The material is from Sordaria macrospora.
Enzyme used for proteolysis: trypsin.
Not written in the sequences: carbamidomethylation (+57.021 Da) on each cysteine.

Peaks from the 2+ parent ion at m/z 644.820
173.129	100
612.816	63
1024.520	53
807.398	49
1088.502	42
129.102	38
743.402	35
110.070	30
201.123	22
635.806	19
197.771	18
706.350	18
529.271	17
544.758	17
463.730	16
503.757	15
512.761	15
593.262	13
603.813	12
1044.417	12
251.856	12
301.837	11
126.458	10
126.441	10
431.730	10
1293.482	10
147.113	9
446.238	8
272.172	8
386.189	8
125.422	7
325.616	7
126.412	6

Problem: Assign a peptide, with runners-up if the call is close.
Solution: TVSGHTLM[+15.9949]SSPR - confident

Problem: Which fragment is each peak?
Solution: 110.07 H immonium, 173.13 a2, 201.12 b2, 272.17 y2, 446.24 y4, 463.73 y8-H2O^2+, 512.76 y10-CH4SO^2+, 529.27 y5-CH4SO, 544.76 y10^2+, 593.26 y5, 612.82 prec-CH4SO^2+, 635.81 prec-H2O^2+, 706.35 y6, 743.40 y7-CH4SO, 807.40 y7, 1088.50 y10

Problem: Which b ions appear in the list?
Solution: b2.

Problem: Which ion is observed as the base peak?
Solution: The identity of the m/z 173.129 peak is a2: the first 2 residues (TV), charge 1+, minus CO.

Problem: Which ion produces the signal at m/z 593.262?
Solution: m/z 593.262 is due to y5, that is, the last 5 residues (MSSPR), charge 1+.